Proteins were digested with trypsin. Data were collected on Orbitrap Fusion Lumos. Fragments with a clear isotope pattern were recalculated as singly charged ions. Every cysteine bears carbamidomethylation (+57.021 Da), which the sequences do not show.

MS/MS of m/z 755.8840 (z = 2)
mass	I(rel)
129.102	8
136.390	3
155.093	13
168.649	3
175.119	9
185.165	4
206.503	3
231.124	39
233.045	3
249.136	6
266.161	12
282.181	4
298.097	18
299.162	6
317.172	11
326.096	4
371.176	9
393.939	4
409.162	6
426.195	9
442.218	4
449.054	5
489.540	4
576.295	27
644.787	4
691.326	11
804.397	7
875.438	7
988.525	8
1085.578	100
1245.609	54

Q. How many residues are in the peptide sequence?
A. Residues: 12.

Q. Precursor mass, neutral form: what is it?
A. A neutral mass of 1509.753 Da follows from (m/z − 1.00728) × 2.

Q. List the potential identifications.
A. KHCPLAIDCLQR - 99%

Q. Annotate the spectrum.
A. 175.119 -> y1 +R | 576.295 -> y4 +CLQ | 691.326 -> y5 +D | 804.397 -> y6 +I | 875.438 -> y7 +A | 988.525 -> y8 +L | 1085.578 -> y9 +P | 1245.609 -> y10 +C | 266.161 -> b2 +KH | 426.195 -> b3 +C | 249.136 -> b2-NH3 | 409.162 -> b3-NH3 | 282.181 -> internal PLA | 298.097 -> internal HC | 371.176 -> internal CPL